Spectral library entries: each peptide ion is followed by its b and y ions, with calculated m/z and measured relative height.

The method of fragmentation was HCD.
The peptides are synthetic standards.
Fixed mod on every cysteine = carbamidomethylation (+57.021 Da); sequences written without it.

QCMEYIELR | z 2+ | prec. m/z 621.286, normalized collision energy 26
175.119 / 13 (y1+)
288.203 / 39 (y2+)
289.096 / 26 (b2+)
347.200 / 1 (y5++)
417.246 / 63 (y3+)
420.137 / 6 (b3+)
477.242 / 8 (y7++)
530.330 / 63 (y4+)
549.180 / 3 (b4+)
557.257 / 7 (y8++)
693.393 / 100 (y5+)
712.243 / 2 (b5+)
822.436 / 67 (y6+)
825.327 / 1 (b6+)
953.476 / 73 (y7+)
1113.507 / 10 (y8+)

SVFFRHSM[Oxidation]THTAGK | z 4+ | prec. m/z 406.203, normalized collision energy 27
147.113 / 8 (y1+)
187.108 / 14 (b2+)
204.134 / 9 (y2+)
257.143 / 3 (y5++)
275.171 / 6 (y3+)
307.666 / 2 (y6++)
329.156 / 1 (y9+++)
376.219 / 7 (y4+)
416.198 / 2 (b10+++)
424.700 / 4 (y8++)
430.212 / 12 (y11+++)
473.559 / 22 (b12+++)
479.235 / 100 (y12+++)
493.230 / 3 (y9++)
512.258 / 6 (y13+++)
513.278 / 4 (y5+)
571.280 / 5 (y10++)
614.326 / 6 (y6+)
644.814 / 6 (y11++)
709.835 / 1 (b12++)
718.349 / 2 (y12++)

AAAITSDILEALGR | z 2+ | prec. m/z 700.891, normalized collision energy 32
143.081 / 32 (b2+)
175.119 / 4 (y1+)
214.119 / 94 (b3+)
232.140 / 13 (y2+)
327.203 / 12 (b4+)
345.224 / 7 (y3+)
416.262 / 19 (y4+)
428.250 / 7 (b5+)
515.282 / 1 (b6+)
537.793 / 1 (y10++)
545.304 / 20 (y5+)
630.309 / 4 (b7+)
658.388 / 28 (y6+)
743.393 / 2 (b8+)
771.472 / 20 (y7+)
856.477 / 1 (b9+)
886.499 / 18 (y8+)
973.531 / 46 (y9+)
985.520 / 1 (b10+)
1056.557 / 4 (b11+)
1074.579 / 100 (y10+)
1169.641 / 1 (b12+)
1187.663 / 11 (y11+)
1258.700 / 5 (y12+)
1329.737 / 1 (y13+)

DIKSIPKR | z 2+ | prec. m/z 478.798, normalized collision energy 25
175.119 / 24 (y1+)
229.118 / 13 (b2+)
364.742 / 34 (y6++)
400.267 / 10 (y3+)
421.285 / 100 (y7++)
513.351 / 4 (y4+)
557.329 / 2 (b5+)
600.383 / 27 (y5+)
728.478 / 9 (y6+)
782.477 / 3 (b7+)

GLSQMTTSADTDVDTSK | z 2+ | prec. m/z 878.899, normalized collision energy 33
147.113 / 7 (y1+)
171.113 / 38 (b2+)
234.145 / 16 (y2+)
258.145 / 16 (b3+)
335.193 / 31 (y3+)
386.203 / 13 (b4+)
450.219 / 54 (y4+)
517.244 / 14 (b5+)
549.288 / 36 (y5+)
570.257 / 3 (y11++)
618.292 / 6 (b6+)
664.315 / 18 (y6+)
765.362 / 38 (y7+)
880.389 / 43 (y8+)
951.427 / 51 (y9+)
1038.459 / 81 (y10+)
1139.506 / 81 (y11+)
1240.554 / 100 (y12+)
1371.594 / 45 (y13+)
1499.653 / 1 (y14+)
1586.685 / 2 (y15+)

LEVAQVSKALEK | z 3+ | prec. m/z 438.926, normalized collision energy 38
147.113 / 67 (y1+)
243.134 / 87 (b2+)
276.155 / 27 (y2+)
342.202 / 5 (b3+)
387.740 / 10 (y7++)
389.239 / 37 (y3+)
413.239 / 6 (b4+)
451.769 / 13 (y8++)
460.277 / 58 (y4+)
487.287 / 39 (y9++)
536.822 / 10 (y10++)
588.372 / 20 (y5+)
675.404 / 100 (y6+)
774.472 / 77 (y7+)
902.531 / 18 (y8+)
973.568 / 32 (y9+)

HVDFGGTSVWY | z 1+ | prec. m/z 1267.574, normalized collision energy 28
237.135 / 22 (b2+)
352.162 / 16 (b3+)
368.160 / 5 (y2+)
467.229 / 1 (y3+)
499.230 / 24 (b4+)
556.251 / 19 (b5+)
613.273 / 15 (b6+)
714.321 / 26 (b7+)
769.352 / 2 (y7+)
801.353 / 38 (b8+)
900.421 / 100 (b9+)
916.420 / 6 (y8+)
1031.447 / 4 (y9+)
1086.500 / 79 (b10+)

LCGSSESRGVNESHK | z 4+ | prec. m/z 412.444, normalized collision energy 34
147.113 / 67 (y1+)
186.106 / 8 (y3++)
274.122 / 30 (b2+)
284.172 / 36 (y2+)
331.143 / 9 (b3+)
371.204 / 49 (y3+)
500.246 / 20 (y4+)
507.260 / 68 (y9++)
571.781 / 63 (y10++)
614.289 / 39 (y5+)
615.297 / 100 (y11++)
658.813 / 22 (y12++)
687.324 / 43 (y13++)
770.379 / 10 (y7+)
877.383 / 8 (b8+)

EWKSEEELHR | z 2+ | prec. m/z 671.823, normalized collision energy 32
175.119 / 23 (y1+)
312.178 / 9 (y2+)
316.129 / 6 (b2+)
425.262 / 10 (y3+)
450.215 / 1 (y7++)
514.262 / 42 (y8++)
531.256 / 3 (b4+)
554.305 / 9 (y4+)
607.302 / 15 (y9++)
683.347 / 19 (y5+)
789.341 / 1 (b6+)
812.390 / 24 (y6+)
899.422 / 100 (y7+)
1027.517 / 28 (y8+)